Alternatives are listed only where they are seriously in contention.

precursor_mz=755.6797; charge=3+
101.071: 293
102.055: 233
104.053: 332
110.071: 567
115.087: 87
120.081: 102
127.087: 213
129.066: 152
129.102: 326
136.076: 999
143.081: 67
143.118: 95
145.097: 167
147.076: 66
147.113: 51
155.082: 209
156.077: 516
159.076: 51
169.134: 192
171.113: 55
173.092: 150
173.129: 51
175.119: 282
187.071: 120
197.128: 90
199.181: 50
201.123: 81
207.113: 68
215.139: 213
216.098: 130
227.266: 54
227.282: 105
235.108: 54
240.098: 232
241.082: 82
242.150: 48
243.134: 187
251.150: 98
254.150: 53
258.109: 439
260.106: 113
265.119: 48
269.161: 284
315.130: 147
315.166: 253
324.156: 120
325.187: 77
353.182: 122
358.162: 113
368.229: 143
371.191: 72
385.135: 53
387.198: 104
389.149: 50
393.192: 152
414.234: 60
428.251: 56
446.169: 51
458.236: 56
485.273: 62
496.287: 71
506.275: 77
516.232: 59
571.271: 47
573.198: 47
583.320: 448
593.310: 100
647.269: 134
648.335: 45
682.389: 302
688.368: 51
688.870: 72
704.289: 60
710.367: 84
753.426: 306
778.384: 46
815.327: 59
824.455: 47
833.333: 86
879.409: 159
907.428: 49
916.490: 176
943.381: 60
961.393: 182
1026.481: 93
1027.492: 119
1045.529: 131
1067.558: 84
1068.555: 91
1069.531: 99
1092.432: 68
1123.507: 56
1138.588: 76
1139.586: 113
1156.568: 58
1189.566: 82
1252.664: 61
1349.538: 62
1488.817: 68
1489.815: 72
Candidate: LEDTGMGEQMQEYAVSQVLH (almost certain)
Precursor mass error: +3.7 ppm | Observed mass: 2264.017 Da
Matched peaks: 101.07 -> imm. Q, 102.06 -> imm. E, 104.05 -> imm. M, 110.07 -> imm. H, 136.08 -> imm. Y, 143.12 -> int AV-CO, 156.08 -> y1, 159.08 -> int TG, 171.11 -> int AV, 187.07 -> int GE, 207.11 -> int YA-CO, 215.14 -> a2, 216.10 -> int SQ, 235.11 -> int YA, 240.10 -> int EQ-H2O, 243.13 -> b2, 251.15 -> y2-H2O, 258.11 -> int EQ, 260.11 -> int QM, 269.16 -> y2, 315.13 -> int GEQ, 315.17 -> int VSQ, 358.16 -> b3, 368.23 -> y3, 389.15 -> int EQM, 414.23 -> int VSQV, 428.25 -> int SQVL, 446.17 -> int MGEQ, 496.29 -> y4, 516.23 -> b5, 583.32 -> y5, 647.27 -> b6, 682.39 -> y6, 704.29 -> b7, 753.43 -> y7, 815.33 -> b8-H2O, 833.33 -> b8, 916.49 -> y8, 943.38 -> b9-H2O, 961.39 -> b9, 1045.53 -> y9, 1092.43 -> b10, 1156.57 -> y10-NH3, 1349.54 -> b12

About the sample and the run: The digest was prepared with trypsin. Fragmentation: HCD.